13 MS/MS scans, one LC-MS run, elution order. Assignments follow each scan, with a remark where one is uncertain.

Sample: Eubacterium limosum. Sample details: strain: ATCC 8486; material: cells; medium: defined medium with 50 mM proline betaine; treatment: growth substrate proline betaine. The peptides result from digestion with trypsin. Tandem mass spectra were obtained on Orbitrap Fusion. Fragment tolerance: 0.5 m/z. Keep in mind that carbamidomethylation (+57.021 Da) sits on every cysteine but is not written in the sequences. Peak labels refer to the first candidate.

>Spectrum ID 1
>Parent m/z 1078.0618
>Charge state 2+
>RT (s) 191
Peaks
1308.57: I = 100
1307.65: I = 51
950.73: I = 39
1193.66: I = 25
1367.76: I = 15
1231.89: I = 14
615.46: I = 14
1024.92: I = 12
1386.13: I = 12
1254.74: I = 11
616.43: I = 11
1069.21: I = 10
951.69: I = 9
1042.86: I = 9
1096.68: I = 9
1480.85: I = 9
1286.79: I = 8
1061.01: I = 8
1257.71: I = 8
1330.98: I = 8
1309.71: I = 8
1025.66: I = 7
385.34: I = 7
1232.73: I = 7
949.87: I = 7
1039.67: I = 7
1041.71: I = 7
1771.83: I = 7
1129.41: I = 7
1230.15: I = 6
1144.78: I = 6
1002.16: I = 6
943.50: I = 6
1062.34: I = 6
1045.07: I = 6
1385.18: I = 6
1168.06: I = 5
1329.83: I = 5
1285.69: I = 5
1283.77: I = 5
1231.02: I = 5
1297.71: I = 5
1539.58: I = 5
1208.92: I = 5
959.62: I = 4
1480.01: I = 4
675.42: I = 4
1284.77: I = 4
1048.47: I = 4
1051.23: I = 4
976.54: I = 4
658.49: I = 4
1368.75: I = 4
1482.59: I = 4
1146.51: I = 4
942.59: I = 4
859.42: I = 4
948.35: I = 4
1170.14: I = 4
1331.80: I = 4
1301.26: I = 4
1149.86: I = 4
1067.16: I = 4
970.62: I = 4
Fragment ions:
y3	385.34
y6	658.49
y9	959.62
y10	1096.68
y12	1254.74
y13	1367.76
y14	1480.85
b7	675.42
b13	1297.71
y9-NH3	942.59
b10-H2O	970.62
b11-H2O	1041.71
parent-H2O++	1069.21
y13 13C	1368.75
Best candidate: VCGTTGVILSAHTSLGTDPIR
Est. probability: 90%
Also possible: -
Order not fixed by the main ion series: V1-V7, S10-A11, S14-L15, G16-D18, P19-R21

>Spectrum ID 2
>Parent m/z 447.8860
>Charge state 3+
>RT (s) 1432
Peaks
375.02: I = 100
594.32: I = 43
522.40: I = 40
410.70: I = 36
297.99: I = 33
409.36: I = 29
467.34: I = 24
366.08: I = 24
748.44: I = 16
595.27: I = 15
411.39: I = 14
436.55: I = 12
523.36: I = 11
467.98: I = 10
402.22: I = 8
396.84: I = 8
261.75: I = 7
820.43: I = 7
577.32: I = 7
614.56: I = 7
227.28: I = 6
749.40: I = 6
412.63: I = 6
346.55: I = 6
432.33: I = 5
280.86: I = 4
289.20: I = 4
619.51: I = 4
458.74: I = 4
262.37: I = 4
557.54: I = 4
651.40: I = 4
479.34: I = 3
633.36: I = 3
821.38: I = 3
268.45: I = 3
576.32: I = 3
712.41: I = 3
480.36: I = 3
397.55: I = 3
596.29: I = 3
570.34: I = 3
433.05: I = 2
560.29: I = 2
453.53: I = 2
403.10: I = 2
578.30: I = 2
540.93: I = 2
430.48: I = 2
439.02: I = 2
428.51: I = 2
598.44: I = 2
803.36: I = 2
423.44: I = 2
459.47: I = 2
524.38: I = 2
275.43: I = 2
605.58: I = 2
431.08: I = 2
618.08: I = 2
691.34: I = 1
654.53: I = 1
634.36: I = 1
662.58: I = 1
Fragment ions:
y3	409.36
y4	522.40
y5	651.40
y6	748.44
y6++	375.02
y7++	432.33
y9++	557.54
y10++	614.56
b4	479.34
b5	594.32
b5++	297.99
b7	820.43
b7++	410.70
b8++	467.34
y4 13C	523.36
b5 13C	595.27
y6 13C	749.40
b7 13C	821.38
Best candidate: NNHIDPELFDK
Est. probability: 99%
Also possible: -
Order not fixed by the main ion series: H3-I4, F9-K11

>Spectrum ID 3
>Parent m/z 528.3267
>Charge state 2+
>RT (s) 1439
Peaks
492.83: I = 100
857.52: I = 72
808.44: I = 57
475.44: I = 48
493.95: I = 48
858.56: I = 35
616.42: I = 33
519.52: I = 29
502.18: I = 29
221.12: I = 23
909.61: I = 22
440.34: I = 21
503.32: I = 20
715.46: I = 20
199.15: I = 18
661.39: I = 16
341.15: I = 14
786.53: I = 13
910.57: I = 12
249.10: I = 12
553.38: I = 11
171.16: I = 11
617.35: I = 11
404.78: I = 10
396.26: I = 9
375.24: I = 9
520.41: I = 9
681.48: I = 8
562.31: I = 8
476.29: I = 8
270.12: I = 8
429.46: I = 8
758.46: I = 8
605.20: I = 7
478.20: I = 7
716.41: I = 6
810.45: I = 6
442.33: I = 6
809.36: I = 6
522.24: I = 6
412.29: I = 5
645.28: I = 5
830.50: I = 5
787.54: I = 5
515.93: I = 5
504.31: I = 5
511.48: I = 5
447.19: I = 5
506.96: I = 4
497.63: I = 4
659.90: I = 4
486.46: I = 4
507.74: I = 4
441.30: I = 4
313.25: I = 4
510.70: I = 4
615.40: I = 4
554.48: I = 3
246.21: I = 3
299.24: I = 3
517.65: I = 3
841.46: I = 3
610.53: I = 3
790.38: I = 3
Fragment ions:
y2	246.21
y3	375.24
y4	503.32
y5	616.42
y6	715.46
y7	786.53
y8	857.52
y8++	429.46
b2	199.15
b3	270.12
b4	341.15
b5	440.34
b6	553.38
b7	681.48
b8	810.45
b9	909.61
a2	171.16
a4	313.25
a5	412.29
parent-H2O++	519.52
b5 13C	441.30
y4 13C	504.31
b6 13C	554.48
y5 13C	617.35
y6 13C	716.41
y7 13C	787.54
y8 13C	858.56
b9 13C	910.57
Best candidate: VVAAVIQEVK
Est. probability: 99%
Also possible: -
Order not fixed by the main ion series: none

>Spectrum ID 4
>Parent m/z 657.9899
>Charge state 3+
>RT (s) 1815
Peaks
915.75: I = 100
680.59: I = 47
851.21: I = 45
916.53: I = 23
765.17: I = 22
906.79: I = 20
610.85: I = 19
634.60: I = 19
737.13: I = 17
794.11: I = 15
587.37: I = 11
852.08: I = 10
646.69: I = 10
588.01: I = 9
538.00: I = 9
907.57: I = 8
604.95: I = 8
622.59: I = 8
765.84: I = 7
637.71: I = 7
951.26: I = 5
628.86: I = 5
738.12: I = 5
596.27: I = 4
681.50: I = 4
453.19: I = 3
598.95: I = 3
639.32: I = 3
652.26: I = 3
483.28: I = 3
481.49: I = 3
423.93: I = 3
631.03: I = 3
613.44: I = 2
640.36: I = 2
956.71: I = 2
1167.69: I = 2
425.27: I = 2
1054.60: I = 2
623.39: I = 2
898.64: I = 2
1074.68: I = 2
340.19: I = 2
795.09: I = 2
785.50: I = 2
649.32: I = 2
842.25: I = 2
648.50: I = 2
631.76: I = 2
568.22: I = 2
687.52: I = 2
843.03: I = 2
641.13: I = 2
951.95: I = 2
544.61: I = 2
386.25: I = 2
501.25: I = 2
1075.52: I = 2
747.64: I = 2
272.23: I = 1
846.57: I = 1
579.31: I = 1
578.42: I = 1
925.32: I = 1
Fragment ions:
y8++	423.93
y9++	481.49
y10	1074.68
y10++	538.00
y11++	587.37
y12++	680.59
y13++	737.13
y14++	794.11
y15++	851.21
y16++	915.75
y16+++	610.85
y17++	951.26
y17+++	634.60
b6	613.44
b8	898.64
b5-NH3	483.28
b6-NH3	596.27
y16-H2O++ or y16-NH3++	906.79
parent-H2O+++	652.26
y10 13C	1075.52
Best candidate: AAENNLWVIDAGHFGTEK
Est. probability: 50%
Also possible: AAENNLWVLDAGHFGTEK (confidence 50%)

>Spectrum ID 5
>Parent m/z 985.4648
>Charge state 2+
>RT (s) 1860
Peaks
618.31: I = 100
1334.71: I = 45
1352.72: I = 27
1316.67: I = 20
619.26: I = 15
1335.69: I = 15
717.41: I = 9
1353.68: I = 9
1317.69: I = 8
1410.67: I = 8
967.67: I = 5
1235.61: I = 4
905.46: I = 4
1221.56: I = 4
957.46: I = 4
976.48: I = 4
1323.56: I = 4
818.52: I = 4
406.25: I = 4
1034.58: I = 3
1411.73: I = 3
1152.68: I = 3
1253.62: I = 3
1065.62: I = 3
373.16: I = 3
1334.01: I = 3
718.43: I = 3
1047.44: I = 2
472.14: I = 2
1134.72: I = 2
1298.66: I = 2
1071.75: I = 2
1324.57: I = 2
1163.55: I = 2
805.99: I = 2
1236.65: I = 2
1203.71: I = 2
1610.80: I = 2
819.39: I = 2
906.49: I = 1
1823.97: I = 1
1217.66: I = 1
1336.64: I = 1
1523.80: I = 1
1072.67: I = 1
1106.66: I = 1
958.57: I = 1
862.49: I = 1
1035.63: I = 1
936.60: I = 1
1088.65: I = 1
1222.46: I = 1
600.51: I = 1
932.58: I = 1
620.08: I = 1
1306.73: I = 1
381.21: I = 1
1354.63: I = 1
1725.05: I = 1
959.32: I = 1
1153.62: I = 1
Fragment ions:
y3	406.25
y5	618.31
y6	717.41
y7	818.52
y8	905.46
y9	1034.58
y11	1323.56
y12	1410.67
b9	1065.62
b10	1152.68
b11	1253.62
b12	1352.72
b9-H2O	1047.44
b10-H2O	1134.72
b11-H2O	1235.61
b12-H2O	1334.71
parent-H2O++	976.48
y5 13C	619.26
y6 13C	718.43
y7 13C	819.39
y8 13C	906.49
y9 13C	1035.63
b10 13C	1153.62
b11-H2O 13C	1236.65
y11 13C	1324.57
b12-H2O 13C	1335.69
b12 13C	1353.68
y12 13C	1411.73
Best candidate: FVLSLSCEESTVPDCVK
Est. probability: 99%
Also possible: -
Order not fixed by the main ion series: F1-L5, C7-E8, P13-D14, C15-K17

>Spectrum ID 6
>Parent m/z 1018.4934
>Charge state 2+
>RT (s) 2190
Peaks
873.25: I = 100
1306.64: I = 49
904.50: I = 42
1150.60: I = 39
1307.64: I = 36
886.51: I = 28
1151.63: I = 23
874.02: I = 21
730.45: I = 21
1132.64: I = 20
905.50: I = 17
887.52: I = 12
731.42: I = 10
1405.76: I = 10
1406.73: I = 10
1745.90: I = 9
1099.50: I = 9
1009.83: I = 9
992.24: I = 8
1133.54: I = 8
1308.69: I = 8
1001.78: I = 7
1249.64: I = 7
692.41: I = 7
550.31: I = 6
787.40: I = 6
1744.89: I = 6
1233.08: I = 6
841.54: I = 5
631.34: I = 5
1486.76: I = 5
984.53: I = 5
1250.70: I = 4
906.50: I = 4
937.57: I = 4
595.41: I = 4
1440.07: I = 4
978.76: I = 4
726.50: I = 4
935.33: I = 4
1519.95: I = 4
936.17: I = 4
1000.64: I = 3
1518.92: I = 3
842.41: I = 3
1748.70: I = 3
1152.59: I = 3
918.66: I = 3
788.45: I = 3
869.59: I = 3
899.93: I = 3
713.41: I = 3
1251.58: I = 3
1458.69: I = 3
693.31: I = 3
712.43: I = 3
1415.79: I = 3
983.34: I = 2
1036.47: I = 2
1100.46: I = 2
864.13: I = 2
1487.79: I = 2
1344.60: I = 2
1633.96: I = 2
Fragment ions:
y4	550.31
y6	692.41
y8	904.50
y10	1150.60
y11	1249.64
y12	1306.64
y13	1405.76
y14	1518.92
y16	1744.89
y16++	873.25
b5	631.34
b6	730.45
b7	787.40
b8	886.51
b10	1132.64
b12	1344.60
b13	1415.79
b14	1486.76
b16	1748.70
b6-H2O	712.43
b6-NH3	713.41
b8-NH3	869.59
b9-NH3	1000.64
a14	1458.69
parent-H2O++	1009.83
y6 13C	693.31
b6 13C	731.42
b7 13C	788.45
y8 13C	905.50
y10 13C	1151.63
y11 13C	1250.70
y12 13C	1307.64
y13 13C	1406.73
b14 13C	1487.79
y14 13C	1519.95
Best candidate: YQPELVGVMDPDAAFDLR
Est. probability: 98%
Also possible: -
Order not fixed by the main ion series: Y1-Q2, P3-E4, M9-D10, P11-D12, F15-D16, L17-R18

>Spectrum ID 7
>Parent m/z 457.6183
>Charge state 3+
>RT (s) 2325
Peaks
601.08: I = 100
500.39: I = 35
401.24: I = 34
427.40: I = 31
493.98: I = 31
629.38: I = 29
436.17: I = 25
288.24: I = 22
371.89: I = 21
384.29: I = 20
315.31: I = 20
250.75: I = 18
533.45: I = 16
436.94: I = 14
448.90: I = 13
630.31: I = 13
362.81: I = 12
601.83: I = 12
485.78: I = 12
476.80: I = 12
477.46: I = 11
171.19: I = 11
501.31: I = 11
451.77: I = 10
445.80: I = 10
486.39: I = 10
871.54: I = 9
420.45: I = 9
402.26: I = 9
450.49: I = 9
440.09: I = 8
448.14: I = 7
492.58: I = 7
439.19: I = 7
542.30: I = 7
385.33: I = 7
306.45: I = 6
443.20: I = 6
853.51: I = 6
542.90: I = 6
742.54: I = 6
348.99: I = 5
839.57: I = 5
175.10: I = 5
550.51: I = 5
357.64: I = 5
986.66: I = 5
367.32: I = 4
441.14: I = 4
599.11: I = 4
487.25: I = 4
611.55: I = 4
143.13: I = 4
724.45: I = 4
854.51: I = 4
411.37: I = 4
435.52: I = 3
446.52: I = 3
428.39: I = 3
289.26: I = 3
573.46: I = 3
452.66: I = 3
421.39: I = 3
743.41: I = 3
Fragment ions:
y1	175.10
y2	288.24
y3	401.24
y4	500.39
y4++	250.75
y7	839.57
y7++	420.45
y8	986.66
y8++	493.98
y9++	550.51
y10++	601.08
b2	171.19
b8	871.54
b8++	436.17
b9++	485.78
b10++	542.30
y3-NH3	384.29
b4-H2O	367.32
b8-H2O	853.51
b8-H2O++	427.40
b9-H2O++	476.80
b10-H2O++	533.45
a2	143.13
b6++ or y5++	315.31
b7-H2O++ or y6-H2O++	362.81
y6++ or b7++	371.89
y5 or b6	629.38
parent-H2O+++	451.77
y3 13C	402.26
y4 13C	501.31
b8-H2O 13C	854.51
Best candidate: AVTIFPLEVIIR
Est. probability: 99%
Also possible: -
Order not fixed by the main ion series: A1-V2, P6-E8

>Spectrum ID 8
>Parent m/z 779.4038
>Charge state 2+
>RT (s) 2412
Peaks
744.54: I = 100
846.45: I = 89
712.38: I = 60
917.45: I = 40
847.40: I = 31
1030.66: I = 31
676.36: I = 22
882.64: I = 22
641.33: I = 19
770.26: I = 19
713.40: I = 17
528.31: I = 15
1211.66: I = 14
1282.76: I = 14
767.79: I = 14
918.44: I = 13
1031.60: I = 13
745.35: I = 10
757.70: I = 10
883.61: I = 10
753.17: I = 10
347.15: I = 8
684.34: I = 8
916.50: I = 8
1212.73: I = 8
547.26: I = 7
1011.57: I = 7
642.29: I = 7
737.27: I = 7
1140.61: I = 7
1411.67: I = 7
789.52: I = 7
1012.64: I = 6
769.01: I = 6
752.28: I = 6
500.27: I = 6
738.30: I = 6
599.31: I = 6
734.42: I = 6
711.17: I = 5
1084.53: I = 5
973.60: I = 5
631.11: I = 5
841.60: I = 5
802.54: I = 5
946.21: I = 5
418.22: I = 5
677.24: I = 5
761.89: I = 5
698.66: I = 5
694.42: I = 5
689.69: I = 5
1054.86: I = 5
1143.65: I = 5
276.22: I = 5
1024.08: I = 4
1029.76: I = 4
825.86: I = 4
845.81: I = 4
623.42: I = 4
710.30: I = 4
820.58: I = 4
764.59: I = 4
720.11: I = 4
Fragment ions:
y2	276.22
y3	347.15
y4	418.22
y5	547.26
y6	676.36
y7	789.52
y8	846.45
y9	917.45
y10	1030.66
y11	1143.65
b5	528.31
b6	641.33
b7	712.38
b9	882.64
b10	1011.57
b11	1140.61
b12	1211.66
b13	1282.76
b14	1411.67
b6-H2O	623.42
a5	500.27
a7	684.34
parent-H2O++	770.26
b6 13C	642.29
y6 13C	677.24
b7 13C	713.40
y8 13C	847.40
b9 13C	883.61
y9 13C	918.44
y10 13C	1031.60
b12 13C	1212.73
Best candidate: GIDEIIAGIEEAAEK
Est. probability: 99%
Also possible: -
Order not fixed by the main ion series: G1-E4

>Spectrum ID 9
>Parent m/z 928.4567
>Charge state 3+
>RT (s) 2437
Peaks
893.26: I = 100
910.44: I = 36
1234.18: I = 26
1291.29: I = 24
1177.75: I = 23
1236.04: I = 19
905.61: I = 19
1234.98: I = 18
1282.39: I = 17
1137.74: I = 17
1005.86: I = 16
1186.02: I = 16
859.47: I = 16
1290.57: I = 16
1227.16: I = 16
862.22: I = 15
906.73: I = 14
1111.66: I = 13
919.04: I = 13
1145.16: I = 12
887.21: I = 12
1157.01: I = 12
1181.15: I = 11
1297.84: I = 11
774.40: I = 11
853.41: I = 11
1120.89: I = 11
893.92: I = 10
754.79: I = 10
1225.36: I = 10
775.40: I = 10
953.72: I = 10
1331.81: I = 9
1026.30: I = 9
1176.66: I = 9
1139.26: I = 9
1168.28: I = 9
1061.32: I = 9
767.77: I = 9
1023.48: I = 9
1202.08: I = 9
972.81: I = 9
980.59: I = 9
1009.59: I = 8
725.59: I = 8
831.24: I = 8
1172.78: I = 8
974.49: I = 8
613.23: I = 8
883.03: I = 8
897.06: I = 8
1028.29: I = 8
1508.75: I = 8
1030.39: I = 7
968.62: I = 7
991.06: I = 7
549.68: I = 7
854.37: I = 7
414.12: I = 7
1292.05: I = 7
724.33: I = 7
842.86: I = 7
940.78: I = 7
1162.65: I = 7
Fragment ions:
y6	724.33
y7	853.41
y8	910.44
y9	1023.48
y10	1137.74
y16++	862.22
y17++	905.61
y19++	1005.86
y22++	1186.02
b4	414.12
b7	774.40
b9	974.49
b13	1331.81
b15++	767.77
b20++	1030.39
b22++	1177.75
b23++	1234.18
b24++	1290.57
b23-H2O++	1225.36
y20-H2O++ or b10	1061.32
y7 13C	854.37
Best candidate: SNIVCAESLSQAASDLNLGEYMLLGK
Est. probability: 90%
Also possible: -
Order not fixed by the main ion series: S1-V4, C5-E7, S8-L9, Q11-A13, S14-D15, Y21-M22, G25-K26

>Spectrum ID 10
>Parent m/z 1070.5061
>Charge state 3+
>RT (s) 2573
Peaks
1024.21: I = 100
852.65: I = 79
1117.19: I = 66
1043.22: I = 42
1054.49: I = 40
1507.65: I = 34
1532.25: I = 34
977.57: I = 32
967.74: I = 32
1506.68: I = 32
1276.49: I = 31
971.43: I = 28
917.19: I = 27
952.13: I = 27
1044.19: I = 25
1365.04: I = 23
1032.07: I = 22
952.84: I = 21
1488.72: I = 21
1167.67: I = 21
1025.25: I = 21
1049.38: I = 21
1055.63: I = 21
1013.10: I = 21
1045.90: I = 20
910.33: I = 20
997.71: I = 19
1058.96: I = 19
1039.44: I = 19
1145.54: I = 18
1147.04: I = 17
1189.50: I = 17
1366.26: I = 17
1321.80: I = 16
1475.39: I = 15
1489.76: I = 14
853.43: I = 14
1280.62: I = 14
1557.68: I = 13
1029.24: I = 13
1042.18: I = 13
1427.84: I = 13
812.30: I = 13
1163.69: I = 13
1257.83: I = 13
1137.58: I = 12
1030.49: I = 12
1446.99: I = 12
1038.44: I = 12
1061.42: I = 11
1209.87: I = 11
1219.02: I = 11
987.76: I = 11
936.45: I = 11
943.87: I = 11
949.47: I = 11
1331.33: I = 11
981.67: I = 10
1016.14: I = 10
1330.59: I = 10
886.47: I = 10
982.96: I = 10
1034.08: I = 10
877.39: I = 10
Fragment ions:
y8	910.33
y10	1054.49
y11	1167.67
y15++	852.65
y16++	917.19
y17++	967.74
y18++	1024.21
y20++	1117.19
y25++	1330.59
b10	977.57
b12	1163.69
b13	1276.49
b15	1506.68
b29++	1532.25
b12-H2O	1145.54
y10 13C	1055.63
b15 13C	1507.65
Best candidate: DYEAAGADAISVLTEPEYFLGSDDYLSAVK
Est. probability: 90%
Also possible: -
Order not fixed by the main ion series: D1-A5, G6-I10, S11-V12, P16-F19, G21-S22, D23-V29

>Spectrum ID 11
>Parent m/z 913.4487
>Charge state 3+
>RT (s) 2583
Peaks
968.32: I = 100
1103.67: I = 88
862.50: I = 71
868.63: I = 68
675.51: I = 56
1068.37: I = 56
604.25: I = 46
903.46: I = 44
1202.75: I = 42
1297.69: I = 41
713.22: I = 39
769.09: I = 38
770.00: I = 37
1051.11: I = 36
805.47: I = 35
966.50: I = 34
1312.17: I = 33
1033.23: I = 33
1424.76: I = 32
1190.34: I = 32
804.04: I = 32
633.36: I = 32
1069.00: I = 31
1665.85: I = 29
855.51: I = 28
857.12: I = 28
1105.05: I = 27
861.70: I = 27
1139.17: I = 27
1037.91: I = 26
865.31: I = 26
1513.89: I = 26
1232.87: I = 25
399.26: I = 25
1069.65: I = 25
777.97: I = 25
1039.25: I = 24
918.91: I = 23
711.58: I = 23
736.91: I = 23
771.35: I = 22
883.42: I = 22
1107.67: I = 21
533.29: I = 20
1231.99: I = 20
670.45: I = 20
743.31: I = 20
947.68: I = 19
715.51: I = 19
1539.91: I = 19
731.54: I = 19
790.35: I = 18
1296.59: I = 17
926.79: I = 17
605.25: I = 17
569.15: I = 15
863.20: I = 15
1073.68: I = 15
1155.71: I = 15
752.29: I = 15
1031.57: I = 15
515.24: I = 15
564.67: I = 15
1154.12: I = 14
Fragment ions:
y4	533.29
y5	604.25
y6	675.51
y8	903.46
y10	1073.68
y20++	1139.17
b13	1424.76
b13++	713.22
b15	1665.85
b17++	918.91
b18++	968.32
b20++	1068.37
b21++	1103.67
b23++	1231.99
b24++	1296.59
y4-H2O	515.24
y5 13C	605.25
Best candidate: YAVGAFNVNDMEIIQGIVEAAQEEK
Est. probability: 90%
Also possible: -
Order not fixed by the main ion series: Y1-A5, F6-I13, I14-Q15, G16-I17, Q22-E23

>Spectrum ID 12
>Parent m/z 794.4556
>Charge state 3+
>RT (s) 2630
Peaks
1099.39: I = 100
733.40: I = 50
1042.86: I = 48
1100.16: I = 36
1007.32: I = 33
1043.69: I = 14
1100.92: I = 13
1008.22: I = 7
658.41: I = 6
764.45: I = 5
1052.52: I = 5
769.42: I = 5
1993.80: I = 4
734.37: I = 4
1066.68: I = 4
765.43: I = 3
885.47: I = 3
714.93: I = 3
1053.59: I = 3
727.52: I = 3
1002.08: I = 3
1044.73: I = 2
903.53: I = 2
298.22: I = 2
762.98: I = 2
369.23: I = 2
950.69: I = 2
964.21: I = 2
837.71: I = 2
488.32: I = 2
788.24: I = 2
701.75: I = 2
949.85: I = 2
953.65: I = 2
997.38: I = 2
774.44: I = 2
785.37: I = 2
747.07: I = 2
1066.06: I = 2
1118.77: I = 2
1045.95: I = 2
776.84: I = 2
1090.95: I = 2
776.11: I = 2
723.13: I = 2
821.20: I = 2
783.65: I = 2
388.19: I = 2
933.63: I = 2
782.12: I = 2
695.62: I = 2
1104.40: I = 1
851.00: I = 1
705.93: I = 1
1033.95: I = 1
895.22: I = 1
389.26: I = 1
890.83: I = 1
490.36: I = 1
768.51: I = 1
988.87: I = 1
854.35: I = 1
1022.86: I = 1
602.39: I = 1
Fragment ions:
y11++	658.41
y12++	714.93
y13++	764.45
y15++	885.47
y17++	1007.32
y18++	1042.86
y19++	1099.39
y19+++	733.40
b3	298.22
b4	369.23
b10	1066.68
b19-H2O++	1052.52
Best candidate: AILADEQLVLNIIKDELTEIK
Est. probability: 99%
Also possible: -
Order not fixed by the main ion series: A1-I2, D5-E6, Q7-L8, N11-K21

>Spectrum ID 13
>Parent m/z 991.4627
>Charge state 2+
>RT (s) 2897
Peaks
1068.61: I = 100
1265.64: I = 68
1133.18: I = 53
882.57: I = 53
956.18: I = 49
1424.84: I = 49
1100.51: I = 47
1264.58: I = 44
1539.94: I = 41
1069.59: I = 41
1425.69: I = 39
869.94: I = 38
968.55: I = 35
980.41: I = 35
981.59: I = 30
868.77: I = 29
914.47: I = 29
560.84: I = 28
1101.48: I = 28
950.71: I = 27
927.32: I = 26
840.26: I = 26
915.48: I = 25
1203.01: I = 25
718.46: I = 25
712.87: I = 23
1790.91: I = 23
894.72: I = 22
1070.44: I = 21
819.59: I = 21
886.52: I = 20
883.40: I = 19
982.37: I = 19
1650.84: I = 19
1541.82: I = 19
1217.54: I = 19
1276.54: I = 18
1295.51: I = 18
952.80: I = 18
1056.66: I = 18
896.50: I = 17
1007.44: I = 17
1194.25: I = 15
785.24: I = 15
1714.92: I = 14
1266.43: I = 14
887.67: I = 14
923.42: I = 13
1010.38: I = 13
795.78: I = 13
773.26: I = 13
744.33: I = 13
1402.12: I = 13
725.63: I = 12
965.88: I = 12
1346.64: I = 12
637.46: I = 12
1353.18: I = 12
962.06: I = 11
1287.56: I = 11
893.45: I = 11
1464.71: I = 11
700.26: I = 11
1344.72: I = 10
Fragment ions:
y5	637.46
y8	882.57
y10	1068.61
y12	1264.58
y13	1424.84
y13++	712.87
y14	1539.94
b6	718.46
b8	914.47
b10	1100.51
b8-H2O	896.50
a8	886.52
y8 13C	883.40
y10 13C	1069.59
b10 13C	1101.48
y13 13C	1425.69
Best candidate: VTEIDCPVSVSSAFEGER
Est. probability: 90%
Also possible: -
Order not fixed by the main ion series: V1-I4, P7-V8, S9-V10, S11-A13, F14-R18